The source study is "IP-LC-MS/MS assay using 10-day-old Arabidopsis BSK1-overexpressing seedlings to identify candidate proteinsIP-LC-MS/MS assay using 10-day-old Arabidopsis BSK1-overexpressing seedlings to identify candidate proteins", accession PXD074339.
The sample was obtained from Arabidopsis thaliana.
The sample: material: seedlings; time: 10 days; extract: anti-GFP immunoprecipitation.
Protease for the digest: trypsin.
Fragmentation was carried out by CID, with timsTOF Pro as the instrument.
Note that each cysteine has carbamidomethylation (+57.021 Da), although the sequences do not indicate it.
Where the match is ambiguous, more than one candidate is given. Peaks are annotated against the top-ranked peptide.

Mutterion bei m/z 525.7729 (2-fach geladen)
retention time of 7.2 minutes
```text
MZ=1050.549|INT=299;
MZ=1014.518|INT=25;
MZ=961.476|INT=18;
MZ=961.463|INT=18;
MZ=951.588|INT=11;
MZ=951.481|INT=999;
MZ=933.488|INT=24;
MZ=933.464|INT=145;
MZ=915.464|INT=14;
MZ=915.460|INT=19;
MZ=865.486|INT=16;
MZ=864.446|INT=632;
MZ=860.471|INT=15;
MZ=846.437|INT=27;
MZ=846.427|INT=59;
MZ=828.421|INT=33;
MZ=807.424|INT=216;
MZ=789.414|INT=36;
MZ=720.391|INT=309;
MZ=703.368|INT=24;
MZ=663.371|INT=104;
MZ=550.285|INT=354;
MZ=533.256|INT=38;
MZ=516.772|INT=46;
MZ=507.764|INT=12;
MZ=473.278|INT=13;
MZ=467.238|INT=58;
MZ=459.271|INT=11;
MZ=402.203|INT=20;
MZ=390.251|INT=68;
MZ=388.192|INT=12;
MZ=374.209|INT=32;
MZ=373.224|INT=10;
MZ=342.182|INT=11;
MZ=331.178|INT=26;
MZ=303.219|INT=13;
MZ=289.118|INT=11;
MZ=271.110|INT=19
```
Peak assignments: y9 (951.481) | y8 (864.446) | y4 (550.285) | y6 (720.391) | parent (1050.549) | y7 (807.424) | y9-H2O (933.464) | y5 (663.371) | y3 (390.251) | y9-H2O++ (467.238) | parent-H2O++ (516.772) | y4-NH3 (533.256) | y7-H2O (789.414) | y8-H2O (846.437) | y6-NH3 (703.368) | y2 (303.219) | b5 (388.192) | int. SGSG (289.118) | y3-NH3 (373.224)
Peptide: VSGSGICSKR (near certain, 99%)
PTMs: only the fixed ones | Error: +2.3 ppm | Share of listed intensity explained: 90% | Bonds covered: 8 of 9 | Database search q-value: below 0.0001